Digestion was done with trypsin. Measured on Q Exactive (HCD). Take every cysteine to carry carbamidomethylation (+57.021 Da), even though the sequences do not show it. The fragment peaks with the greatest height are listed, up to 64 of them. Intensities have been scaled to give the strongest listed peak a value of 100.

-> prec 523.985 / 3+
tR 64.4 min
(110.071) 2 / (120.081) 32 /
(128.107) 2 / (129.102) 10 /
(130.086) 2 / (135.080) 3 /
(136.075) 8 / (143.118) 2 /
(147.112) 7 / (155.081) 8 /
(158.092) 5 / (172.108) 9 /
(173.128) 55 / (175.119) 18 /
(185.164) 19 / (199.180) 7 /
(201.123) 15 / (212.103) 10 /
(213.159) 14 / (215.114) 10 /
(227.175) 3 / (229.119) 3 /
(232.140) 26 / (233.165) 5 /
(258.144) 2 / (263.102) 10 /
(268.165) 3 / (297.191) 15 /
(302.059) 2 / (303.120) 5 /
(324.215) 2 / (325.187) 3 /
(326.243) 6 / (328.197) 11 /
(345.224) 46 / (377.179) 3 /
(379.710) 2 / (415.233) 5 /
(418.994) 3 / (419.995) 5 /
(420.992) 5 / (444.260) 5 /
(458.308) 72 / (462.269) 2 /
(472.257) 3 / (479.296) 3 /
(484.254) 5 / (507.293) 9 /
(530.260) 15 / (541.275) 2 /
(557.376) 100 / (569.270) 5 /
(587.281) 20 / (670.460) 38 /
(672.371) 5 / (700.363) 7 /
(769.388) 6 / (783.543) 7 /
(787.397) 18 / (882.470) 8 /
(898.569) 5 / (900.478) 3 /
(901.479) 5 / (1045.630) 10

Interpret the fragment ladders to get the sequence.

The neutral mass is 1568.933 Da for the 3+ precursor at m/z 523.985.

Beginning at water plus a proton (19.018), read the y ions from the C-terminus:
y1 175.119: +156.101 = R
y2 232.140: +57.021 = G
y3 345.224: +113.084 = L/I
y4 458.308: +113.084 = L/I
y5 557.376: +99.068 = V
y6 670.460: +113.084 = L/I
y7 783.543: +113.083 = L/I
y8 898.569: +115.026 = D
y9 1045.630: +147.061 = F
Last y ion to whole peptide (MH+): 524.31 = a stretch of undetermined residues

b fragments, read from the N-terminus, starting with one proton (1.007):
b2 201.123: +200.116 = a gap that may be L/I + S, or T + V (this step gives no order)
b3 258.144: +57.021 = G
b(n) 672.371: +414.227 = a stretch of undetermined residues
b(n) 787.397: +115.026 = D
b(n) 900.478: +113.081 = L/I

The complement of y 1045.630 lies 267.17 from b 258.144: a stretch of undetermined residues

Partial sequence: (200.116 Da)G(267.17 Da)FDLLVLLGR. Read L as L or I.

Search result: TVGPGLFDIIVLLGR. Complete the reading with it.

200.116 = TV (calculated 200.116)
267.17 = PGL (calculated 267.158)
Total: 1568.929 Da calculated, 1568.933 Da from the precursor.

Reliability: 99%
What each peak is:
120.081 immonium F
155.081 int(GP)
158.092 y1-17
173.128 a2
175.119 y1
185.164 int(IV-28)
199.180 int(II-28)
201.123 b2
212.103 int(GPG)
213.159 int(IV)
215.114 y2-17
227.175 int(II)
229.119 int(DI)
232.140 y2
258.144 b3
263.102 int(FD)
268.165 int(PGL)
325.187 int(GPGL)
326.243 int(IIV)
328.197 y3-17
345.224 y3
415.233 int(PGLF)
458.308 y4
507.293 b6-18
530.260 int(PGLFD)
557.376 y5
670.460 y6
672.371 b7
769.388 b8-18
783.543 y7
787.397 b8
882.470 b9-18
898.569 y8
900.478 b9
1045.630 y9